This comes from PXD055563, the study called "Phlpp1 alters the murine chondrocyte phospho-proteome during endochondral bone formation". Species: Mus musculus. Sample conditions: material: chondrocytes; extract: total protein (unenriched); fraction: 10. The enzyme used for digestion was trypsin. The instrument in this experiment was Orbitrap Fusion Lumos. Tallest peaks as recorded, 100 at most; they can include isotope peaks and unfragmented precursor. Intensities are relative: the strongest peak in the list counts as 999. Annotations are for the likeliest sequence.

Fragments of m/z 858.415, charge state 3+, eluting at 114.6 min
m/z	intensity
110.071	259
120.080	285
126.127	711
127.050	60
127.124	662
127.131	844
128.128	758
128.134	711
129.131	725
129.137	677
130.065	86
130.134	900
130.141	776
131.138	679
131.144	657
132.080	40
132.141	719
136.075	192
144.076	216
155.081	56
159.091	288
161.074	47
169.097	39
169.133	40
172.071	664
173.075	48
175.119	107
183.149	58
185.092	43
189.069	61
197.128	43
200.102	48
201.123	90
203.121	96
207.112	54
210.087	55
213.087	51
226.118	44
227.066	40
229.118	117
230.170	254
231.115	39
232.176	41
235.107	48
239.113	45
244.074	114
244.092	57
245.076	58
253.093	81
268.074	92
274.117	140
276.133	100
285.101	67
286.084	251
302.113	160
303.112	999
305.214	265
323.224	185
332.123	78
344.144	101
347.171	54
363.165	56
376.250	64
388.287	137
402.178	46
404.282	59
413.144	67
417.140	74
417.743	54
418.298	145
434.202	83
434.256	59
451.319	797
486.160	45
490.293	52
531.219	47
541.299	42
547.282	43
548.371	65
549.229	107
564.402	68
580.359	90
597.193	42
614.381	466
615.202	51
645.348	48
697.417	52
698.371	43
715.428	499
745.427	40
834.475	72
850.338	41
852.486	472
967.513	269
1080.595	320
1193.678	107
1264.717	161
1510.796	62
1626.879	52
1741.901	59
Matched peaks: 303.112 b3, 130.134 reporter ion, 127.131 reporter ion, 451.319 y1, 130.141 reporter ion, 128.128 reporter ion, 129.131 reporter ion, 132.141 reporter ion, 126.127 reporter ion, 128.134 reporter ion, 131.138 reporter ion, 129.137 reporter ion, 172.071 b2, 127.124 reporter ion, 131.144 reporter ion, 715.428 y3, 852.486 y4, 614.381 y2, 1080.595 y6, 159.091 immonium W, 120.080 immonium F, 967.513 y5, 305.214 cleaved tag, 110.071 immonium H, 286.084 b3-NH3, 144.076 a2, 136.075 immonium Y, 1264.717 y8, 302.113 internal DW, 274.117 internal DW-CO, 229.118 internal VE, 1193.678 y7, 344.144 internal VED, 276.133 internal FQ, 203.121 internal MV-CO, 201.123 internal VE-CO, 434.202 internal SFQA, 253.093 internal DH, 417.140 internal DWD, 834.475 y4-H2O, 285.101 b3-H2O, 189.069 internal GM, 1741.901 y12, 245.076 internal ED, 363.165 internal SFQ, 207.112 internal SF-CO, 347.171 internal FQA, 417.743 y4-H2O++, 697.417 y3-H2O, 1626.879 y11, 235.107 internal SF, 173.075 b2 isotope, 200.102 internal QA, 161.074 internal GM-CO, 531.219 b5, 402.178 b4, 239.113 internal HT, 227.066 internal ED-H2O, 231.115 internal MV
Top hit: NGMVEDWDSFQAILDHTYK[TMTpro], firm, 99%
Mods: a TMTpro tag on K19; Calculated mass: 2572.2229 Da; Source protein: Actin-like protein 6A (Actl6a, Q9Z2N8); Protein's organism: Mus musculus; Neutral mass: 2572.223 Da; Stretches of unproven order: N1-G2, D6-W7, S9-Q11